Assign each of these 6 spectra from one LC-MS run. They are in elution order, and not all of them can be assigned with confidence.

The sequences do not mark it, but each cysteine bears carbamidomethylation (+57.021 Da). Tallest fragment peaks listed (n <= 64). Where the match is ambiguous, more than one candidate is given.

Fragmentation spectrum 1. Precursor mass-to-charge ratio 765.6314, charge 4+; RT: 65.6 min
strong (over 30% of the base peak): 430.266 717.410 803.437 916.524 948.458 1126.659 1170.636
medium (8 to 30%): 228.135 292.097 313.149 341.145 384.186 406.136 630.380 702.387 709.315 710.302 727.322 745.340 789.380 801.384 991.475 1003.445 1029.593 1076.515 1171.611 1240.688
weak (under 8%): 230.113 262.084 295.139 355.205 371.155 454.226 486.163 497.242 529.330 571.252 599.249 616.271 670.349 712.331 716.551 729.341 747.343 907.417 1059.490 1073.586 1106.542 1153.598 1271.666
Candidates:
#1 ANETETVPSQASTASSVQTPDQISTVPSVK, high, 90%
Labelled peaks: 295.139 (internal-PSQ-18), 313.149 (internal-PSQ), 341.145 (internal-PDQ), 384.186 (internal-PSQA), 430.266 (y_4), 454.226 (internal-PDQI), 529.330 (y_5), 630.380 (y_6), 717.410 (y_7), 727.322 (b_7-18), 745.340 (b_7), 1073.586 (y_10), 1153.598 (y_11-17), 1170.636 (y_11), 1271.666 (y_12)
Further peaks fit a co-eluting peptide: SGM[Oxidation]NPLITNSLVNR (2+, m/z 766.40): 292.097 (b_3), 406.136 (b_4), 616.271 (b_6), 702.387 (y_6), 803.437 (y_7), 916.524 (y_8), 1126.659 (y_10)

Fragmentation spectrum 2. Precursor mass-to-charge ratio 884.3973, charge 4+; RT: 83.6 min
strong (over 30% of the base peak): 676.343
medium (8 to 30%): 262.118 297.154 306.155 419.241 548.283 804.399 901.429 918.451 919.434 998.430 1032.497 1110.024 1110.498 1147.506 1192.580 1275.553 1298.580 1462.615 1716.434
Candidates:
#1 GVSADNYSYDNKLNSAFNIGEQDNNQGAELMR, high, 90%
Labelled peaks: 262.118 (internal-FN), 297.154 (b_4-18), 306.155 (y_2), 419.241 (y_3), 548.283 (y_4), 676.343 (y_6), 804.399 (y_7), 901.429 (y_8-17), 918.451 (y_8), 1032.497 (y_9), 1147.506 (y_10), 1275.553 (y_11)

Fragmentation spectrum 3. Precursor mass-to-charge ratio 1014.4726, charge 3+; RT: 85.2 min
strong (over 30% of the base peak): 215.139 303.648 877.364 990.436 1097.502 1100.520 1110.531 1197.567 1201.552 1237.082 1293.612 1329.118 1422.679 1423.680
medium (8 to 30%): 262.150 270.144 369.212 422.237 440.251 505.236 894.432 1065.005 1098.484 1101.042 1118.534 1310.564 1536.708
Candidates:
#1 ELSEEFIHDELAQMNHKIEQDNESR, high, 90%
Labelled peaks: 215.139 (a_2), 262.150 (y_2), 505.236 (y_4), 877.364 (y_7), 990.436 (y_8), 1097.502 (y_18^2+), 1100.520 (y_9-18), 1118.534 (y_9)

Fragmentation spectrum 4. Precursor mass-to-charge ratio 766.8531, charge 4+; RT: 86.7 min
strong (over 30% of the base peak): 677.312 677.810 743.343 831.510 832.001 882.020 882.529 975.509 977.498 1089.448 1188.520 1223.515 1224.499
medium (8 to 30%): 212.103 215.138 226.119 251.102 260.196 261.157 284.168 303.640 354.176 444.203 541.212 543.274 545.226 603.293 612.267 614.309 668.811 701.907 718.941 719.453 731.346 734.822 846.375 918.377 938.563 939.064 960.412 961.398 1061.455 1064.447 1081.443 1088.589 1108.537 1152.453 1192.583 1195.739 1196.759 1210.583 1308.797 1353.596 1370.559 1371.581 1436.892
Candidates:
#1 ENYHPNYYAAFLIDPDGNNIEAVCHK, high, 90%
Labelled peaks: 284.168 (y_2), 444.203 (y_3), 541.212 (b_8^2+), 543.274 (y_4), 612.267 (b_10^2+), 614.309 (y_5), 668.811 (y_12-17^2+), 677.312 (y_12^2+), 677.810 (y_12^2+ 13C), 734.822 (y_13^2+), 743.343 (y_6), 918.377 (b_7), 1081.443 (b_8), 1152.453 (b_9), 1223.515 (b_10), 1353.596 (y_12), 1370.559 (b_11)

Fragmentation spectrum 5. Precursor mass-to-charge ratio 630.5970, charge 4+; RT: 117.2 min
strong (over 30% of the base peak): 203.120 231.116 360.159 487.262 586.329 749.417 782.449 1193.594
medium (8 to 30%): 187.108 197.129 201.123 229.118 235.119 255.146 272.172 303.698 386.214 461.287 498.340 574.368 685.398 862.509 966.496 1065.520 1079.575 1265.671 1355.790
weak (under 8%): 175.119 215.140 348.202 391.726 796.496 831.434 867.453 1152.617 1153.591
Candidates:
#1 MVELSVYNDIPHLLIPVVTNPR, high, 90%
Labelled peaks: 175.119 (y_1), 187.108 (internal-SV), 197.129 (internal-PV), 201.123 (internal-LS), 203.120 (a_2), 229.118 (internal-VE), 231.116 (b_2), 235.119 (internal-PH), 255.146 (y_2-17), 272.172 (y_2), 348.202 (internal-IPH), 360.159 (b_3), 386.214 (y_3), 391.726 (y_7^2+), 461.287 (internal-IPHL), 487.262 (y_4), 574.368 (internal-PHLLI), 586.329 (y_5), 685.398 (y_6), 782.449 (y_7)

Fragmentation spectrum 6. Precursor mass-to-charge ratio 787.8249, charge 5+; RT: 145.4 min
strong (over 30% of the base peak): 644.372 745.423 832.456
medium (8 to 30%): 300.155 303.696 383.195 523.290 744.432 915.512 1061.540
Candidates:
#1 EGLLQVFVDSAVADFDKLHDLHKESILAVTGEIVAR, low, 60%
Labelled peaks: 300.155 (b_3), 523.290 (b_5-18), 644.372 (y_6), 745.423 (y_7), 915.512 (y_9)

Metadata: The sample was obtained from Streptococcus mutans serotype C. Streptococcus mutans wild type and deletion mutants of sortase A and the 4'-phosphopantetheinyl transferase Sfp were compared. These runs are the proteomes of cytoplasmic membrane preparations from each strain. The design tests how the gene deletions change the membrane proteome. Enzyme used for proteolysis: trypsin. The mass spectrometer used for acquisition was Q Exactive HF.